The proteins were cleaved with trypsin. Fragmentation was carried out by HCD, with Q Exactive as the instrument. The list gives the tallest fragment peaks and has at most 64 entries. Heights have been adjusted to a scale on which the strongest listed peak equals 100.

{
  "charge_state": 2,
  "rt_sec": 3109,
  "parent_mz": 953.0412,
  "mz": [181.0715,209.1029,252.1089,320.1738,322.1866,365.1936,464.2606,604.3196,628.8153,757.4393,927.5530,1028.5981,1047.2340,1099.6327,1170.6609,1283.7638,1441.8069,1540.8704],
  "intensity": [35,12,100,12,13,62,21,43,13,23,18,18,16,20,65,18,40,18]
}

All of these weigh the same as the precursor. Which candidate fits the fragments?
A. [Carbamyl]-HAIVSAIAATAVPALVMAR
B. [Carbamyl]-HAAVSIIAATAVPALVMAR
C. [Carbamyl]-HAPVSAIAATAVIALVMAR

Answer: A
Matched b and y ions by option: 12 for A, 8 for B and 2 for C.

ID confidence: 0.90
Labelled peaks: 181.07 = b1, 252.11 = b2, 365.19 = b3, 464.26 = b4, 604.32 = b6-H2O, 757.44 = y7, 927.55 = y9, 1028.60 = y10, 1099.63 = y11, 1170.66 = y12, 1283.76 = y13, 1441.81 = y15, 1540.87 = y16